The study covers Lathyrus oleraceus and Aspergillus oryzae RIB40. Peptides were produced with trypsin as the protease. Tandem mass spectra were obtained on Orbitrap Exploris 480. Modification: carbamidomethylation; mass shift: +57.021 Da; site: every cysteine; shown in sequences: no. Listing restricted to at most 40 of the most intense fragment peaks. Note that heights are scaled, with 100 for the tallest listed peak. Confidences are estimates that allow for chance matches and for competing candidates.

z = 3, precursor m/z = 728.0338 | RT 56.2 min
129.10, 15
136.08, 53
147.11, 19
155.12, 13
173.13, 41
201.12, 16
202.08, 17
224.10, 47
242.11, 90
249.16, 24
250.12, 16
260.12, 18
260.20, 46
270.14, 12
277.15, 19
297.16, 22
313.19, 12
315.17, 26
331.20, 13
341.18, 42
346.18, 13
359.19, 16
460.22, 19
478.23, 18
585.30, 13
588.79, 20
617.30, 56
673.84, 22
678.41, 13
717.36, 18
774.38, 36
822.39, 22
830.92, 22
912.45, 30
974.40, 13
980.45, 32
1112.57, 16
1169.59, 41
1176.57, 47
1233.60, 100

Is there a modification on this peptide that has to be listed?
Yes. Modification entry: oxidation on M16.

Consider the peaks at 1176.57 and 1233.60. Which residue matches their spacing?
Difference 57.03, in line with glycine (G) (residue mass 57.02).

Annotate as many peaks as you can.
147.11 [y1 +K]; 260.20 [y2 +L]; 822.39 [y6]; 980.45 [y8 +SA]; 1176.57 [y10 +PV]; 588.79 [y10 2+]; 1233.60 [y11 +G]; 617.30 [y11 2+]; 673.84 [y12 2+ +I]; 717.36 [y13 2+ +S]; 774.38 [y14 2+ +N]; 830.92 [y15 2+ +L]; 912.45 [y16 2+ +Y]; 260.12 [b3 +AST]; 359.19 [b4 +V]; 129.10 [y1-H2O]; 1112.57 [y10-CH4SO]; 1169.59 [y11-CH4SO]; 585.30 [y11-CH4SO 2+]; 242.11 [b3-H2O]; 341.18 [b4-H2O]; 331.20 [a4]; 173.13 [TV-CO internal]; 201.12 [TV internal]; 202.08 [NS internal]; 249.16 [YL-CO internal]; 277.15 [YL internal]; 297.16 [LNS-H2O internal]; 315.17 [LNS internal]; 478.23 [YLNS internal]; 136.08 [imm Y]

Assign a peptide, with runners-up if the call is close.
1. ASTVYLNSIGPVSAHM(+15.99)YDLK (almost certain, 99%)

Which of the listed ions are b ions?
b3 and b4.

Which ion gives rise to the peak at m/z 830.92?
Peak m/z 830.92 -> y15 2+: the last 15 residues (LNSIGPVSAHMYDLK), charge 2+.